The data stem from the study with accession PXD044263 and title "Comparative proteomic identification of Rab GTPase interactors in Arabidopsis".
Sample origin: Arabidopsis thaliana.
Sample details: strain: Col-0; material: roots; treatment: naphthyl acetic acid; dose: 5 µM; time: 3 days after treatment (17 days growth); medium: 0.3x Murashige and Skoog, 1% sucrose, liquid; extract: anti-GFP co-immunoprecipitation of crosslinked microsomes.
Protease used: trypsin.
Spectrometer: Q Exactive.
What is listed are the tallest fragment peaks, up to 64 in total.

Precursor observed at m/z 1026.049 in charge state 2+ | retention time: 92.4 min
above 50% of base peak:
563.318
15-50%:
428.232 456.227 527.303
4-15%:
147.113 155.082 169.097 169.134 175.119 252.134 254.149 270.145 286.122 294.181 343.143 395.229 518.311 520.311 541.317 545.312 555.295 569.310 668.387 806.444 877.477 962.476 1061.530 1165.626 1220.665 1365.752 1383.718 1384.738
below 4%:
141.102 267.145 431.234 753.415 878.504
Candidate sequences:
* VPGMGLIYTELASGVPATFK	99%
Theoretical neutral mass: 2050.0809 Da; Intensity explained: 80%; Backbone bonds with an ion: 11 of 19; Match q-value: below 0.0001; Measured neutral mass: 2050.083 Da
Peak labels:
141.102 → int. PA-CO
147.113 → y_1
155.082 → int. PG
169.097 → int. PA
169.134 → a_2
252.134 → int. PAT-H2O
254.149 → b_3
270.145 → int. PAT
286.122 → int. PGM
294.181 → y_2
343.143 → int. PGMG
395.229 → y_3
456.227 → int. PGMGL
527.303 → a_6
545.312 → y_5-H2O
555.295 → b_6
563.318 → y_5
569.310 → int. PGMGLI
668.387 → b_7
806.444 → y_8
877.477 → y_9
1061.530 → b_10
1220.665 → y_12
1383.718 → y_13